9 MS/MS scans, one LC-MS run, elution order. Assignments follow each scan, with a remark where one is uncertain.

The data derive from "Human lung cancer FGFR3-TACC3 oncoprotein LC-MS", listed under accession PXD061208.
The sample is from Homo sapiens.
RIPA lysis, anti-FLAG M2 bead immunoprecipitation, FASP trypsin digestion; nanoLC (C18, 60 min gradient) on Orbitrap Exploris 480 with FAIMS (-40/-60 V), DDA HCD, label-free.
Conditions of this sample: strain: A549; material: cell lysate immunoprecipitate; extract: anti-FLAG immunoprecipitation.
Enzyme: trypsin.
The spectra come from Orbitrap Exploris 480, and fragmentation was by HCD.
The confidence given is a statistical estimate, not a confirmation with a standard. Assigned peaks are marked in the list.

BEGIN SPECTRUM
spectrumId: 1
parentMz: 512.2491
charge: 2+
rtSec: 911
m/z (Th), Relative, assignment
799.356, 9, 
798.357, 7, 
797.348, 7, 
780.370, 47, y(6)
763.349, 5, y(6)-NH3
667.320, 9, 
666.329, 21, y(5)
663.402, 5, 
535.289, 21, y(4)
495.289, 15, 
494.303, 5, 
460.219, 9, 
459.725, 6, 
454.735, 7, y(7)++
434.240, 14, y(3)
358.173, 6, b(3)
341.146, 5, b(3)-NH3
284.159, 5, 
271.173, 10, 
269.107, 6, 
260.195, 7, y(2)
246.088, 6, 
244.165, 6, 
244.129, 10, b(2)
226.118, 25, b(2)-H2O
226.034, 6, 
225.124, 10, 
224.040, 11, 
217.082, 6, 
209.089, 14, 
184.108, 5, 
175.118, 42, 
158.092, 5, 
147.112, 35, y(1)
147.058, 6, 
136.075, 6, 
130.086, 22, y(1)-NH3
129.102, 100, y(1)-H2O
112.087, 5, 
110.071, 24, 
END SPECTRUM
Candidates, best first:
1. DKNMTC[+71.0371]IK: probable, 90%

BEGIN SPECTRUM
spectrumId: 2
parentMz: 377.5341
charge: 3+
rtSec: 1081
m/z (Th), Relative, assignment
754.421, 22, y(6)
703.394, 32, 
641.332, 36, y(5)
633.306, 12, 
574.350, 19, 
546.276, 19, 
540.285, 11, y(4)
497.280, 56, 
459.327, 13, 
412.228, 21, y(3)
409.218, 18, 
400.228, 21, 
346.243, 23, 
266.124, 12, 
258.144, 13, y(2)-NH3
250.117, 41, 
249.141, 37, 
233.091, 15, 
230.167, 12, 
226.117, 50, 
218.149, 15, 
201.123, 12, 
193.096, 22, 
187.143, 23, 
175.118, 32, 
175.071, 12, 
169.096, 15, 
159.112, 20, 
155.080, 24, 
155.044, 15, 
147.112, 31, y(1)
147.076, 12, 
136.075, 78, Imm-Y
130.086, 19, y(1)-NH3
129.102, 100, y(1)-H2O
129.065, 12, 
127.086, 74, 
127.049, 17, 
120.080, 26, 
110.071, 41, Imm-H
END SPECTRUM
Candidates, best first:
1. VNYLTQHQK: confident, 99%
Molecular formula: C50H79N15O15; Theoretical neutral mass: 1129.5880 Da; Precursor error: -6.7 ppm; Order not fixed by the main ion series: V1-Y3, H7-Q8
Probably co-isolated: GPSSVEDIKAK [z=3] - 155.080 b(2), 218.149 y(2), 346.243 y(3), 459.327 y(4), 574.350 y(5), 703.394 y(6)

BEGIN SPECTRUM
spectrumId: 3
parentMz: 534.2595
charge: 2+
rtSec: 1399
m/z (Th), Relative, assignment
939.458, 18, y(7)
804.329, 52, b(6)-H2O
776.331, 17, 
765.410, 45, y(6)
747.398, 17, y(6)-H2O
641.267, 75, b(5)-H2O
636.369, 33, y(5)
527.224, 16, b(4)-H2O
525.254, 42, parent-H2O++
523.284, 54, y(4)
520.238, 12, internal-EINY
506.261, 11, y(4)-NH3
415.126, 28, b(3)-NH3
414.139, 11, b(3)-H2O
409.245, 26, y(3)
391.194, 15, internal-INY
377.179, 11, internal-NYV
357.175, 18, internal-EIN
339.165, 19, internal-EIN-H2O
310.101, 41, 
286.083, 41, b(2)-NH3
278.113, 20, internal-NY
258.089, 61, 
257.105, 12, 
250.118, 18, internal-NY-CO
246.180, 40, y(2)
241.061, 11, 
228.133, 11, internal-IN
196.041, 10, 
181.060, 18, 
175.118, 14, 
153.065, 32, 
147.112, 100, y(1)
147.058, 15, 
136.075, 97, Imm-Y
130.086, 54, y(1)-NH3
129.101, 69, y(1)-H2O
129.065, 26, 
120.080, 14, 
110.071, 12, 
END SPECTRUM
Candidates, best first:
1. QC[+71.0371]EINYVK: probable, 90%

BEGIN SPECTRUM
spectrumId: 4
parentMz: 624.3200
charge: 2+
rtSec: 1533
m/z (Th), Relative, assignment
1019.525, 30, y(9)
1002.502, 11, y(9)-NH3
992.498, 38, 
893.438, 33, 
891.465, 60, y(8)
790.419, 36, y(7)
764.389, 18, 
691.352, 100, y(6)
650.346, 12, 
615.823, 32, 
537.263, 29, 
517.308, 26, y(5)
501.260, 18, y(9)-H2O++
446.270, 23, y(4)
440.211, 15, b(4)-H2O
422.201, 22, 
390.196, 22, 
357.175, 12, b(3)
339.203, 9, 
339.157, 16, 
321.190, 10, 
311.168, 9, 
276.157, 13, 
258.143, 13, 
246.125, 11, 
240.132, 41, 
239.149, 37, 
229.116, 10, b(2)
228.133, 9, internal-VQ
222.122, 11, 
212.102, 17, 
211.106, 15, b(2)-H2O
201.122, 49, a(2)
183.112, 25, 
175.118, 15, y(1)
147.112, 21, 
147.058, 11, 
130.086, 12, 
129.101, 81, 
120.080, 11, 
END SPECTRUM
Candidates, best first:
1. EVQTVC[+71.0371]AGLTR: probable, 90%

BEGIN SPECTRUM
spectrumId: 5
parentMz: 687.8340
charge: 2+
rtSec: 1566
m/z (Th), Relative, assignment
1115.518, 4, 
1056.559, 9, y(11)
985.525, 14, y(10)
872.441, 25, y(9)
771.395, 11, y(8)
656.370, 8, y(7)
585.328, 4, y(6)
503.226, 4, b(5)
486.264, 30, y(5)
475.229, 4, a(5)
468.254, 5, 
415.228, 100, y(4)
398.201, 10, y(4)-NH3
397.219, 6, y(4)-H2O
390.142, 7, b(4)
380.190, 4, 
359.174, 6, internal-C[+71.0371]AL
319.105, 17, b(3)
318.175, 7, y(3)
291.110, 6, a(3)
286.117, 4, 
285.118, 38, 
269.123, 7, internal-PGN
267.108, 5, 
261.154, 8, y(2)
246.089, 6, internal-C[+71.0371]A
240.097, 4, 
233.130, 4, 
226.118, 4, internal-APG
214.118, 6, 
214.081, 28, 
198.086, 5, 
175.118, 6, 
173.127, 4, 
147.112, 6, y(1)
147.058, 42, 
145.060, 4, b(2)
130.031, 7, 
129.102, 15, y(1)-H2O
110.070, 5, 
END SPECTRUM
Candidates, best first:
1. SGC[+71.0371]ALTDAVAPGNK: probable, 90%

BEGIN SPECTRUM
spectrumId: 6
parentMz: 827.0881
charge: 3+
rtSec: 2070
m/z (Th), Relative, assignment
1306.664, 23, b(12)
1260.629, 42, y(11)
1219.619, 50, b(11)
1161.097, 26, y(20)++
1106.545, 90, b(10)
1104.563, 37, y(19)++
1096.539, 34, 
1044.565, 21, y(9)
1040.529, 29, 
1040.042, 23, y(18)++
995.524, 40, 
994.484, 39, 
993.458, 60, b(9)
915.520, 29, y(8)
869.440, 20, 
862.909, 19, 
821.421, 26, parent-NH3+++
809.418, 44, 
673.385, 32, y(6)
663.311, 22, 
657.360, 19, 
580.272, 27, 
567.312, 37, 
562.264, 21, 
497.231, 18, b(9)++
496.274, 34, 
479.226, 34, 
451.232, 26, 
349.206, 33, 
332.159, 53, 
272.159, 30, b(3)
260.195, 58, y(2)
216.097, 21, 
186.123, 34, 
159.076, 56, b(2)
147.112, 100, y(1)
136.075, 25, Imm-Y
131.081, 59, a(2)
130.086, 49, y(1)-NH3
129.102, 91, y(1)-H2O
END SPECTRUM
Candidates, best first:
1. SALESGRYELLSEENKENGIIK: confident, 99%
Molecular formula: C106H175N29O39; Theoretical neutral mass: 2478.2602 Da; Precursor error: -7.1 ppm; Order not fixed by the main ion series: S1-A2, S5-E9, N15-K16, E17-I20

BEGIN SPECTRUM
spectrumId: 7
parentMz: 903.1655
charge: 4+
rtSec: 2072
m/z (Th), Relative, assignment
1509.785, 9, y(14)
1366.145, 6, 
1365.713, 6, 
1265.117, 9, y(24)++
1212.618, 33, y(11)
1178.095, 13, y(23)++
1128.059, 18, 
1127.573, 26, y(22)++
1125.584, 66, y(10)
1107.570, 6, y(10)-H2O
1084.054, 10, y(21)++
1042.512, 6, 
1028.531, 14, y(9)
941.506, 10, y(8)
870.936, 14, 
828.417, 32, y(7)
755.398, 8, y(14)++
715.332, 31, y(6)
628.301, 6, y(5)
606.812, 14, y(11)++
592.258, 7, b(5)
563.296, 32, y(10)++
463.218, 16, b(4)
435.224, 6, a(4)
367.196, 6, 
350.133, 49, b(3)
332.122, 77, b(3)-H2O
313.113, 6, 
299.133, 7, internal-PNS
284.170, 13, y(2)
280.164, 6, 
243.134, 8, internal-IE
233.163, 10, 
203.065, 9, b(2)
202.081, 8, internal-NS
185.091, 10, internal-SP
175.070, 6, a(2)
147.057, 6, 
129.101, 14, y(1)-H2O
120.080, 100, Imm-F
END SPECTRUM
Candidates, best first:
1. DSFIENSSSNC[+71.0371]TSGSSKPNSPSISPSILSNTEHK: probable, 90%

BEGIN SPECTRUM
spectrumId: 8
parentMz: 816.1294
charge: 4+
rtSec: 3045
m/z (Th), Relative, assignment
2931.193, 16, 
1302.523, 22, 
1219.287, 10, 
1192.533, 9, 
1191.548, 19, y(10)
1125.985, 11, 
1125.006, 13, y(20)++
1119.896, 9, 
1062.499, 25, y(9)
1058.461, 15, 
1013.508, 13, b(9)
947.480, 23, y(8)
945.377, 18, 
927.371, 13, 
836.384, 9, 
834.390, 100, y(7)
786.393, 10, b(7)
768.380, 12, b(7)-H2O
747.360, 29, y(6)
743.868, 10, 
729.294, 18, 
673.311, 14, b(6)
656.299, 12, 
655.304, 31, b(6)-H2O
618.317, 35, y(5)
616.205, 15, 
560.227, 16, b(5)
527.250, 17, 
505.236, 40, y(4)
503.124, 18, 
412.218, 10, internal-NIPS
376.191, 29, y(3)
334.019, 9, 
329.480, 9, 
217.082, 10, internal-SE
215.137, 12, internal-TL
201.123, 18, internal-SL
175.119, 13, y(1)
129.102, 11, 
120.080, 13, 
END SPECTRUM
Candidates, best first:
1. DSQQTLINIPSLNDSDSEIEDISEIESNR: probable, 90%
Molecular formula: C133H217N37O58; Theoretical neutral mass: 3260.5168 Da; Precursor error: -8.7 ppm; Order not fixed by the main ion series: D1-T5, N8-I9, P10-I19, S27-N28

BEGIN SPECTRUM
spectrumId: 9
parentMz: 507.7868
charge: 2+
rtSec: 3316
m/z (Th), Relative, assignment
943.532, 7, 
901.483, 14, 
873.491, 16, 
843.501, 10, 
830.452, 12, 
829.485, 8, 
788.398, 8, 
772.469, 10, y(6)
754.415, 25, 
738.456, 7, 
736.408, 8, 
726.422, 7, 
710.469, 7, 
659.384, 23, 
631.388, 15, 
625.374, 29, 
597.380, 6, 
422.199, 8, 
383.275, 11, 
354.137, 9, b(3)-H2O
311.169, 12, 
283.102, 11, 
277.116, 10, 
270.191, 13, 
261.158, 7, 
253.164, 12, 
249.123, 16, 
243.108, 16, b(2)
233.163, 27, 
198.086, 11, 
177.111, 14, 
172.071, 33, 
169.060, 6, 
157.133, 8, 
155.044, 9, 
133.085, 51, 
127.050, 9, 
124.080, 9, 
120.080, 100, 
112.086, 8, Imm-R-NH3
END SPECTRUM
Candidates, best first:
1. NQELRQVK: possible, 45%
2. NQEIIRNK: unlikely, 15%
3. something else: possible, 40%
Another sequence also explains some of the peaks.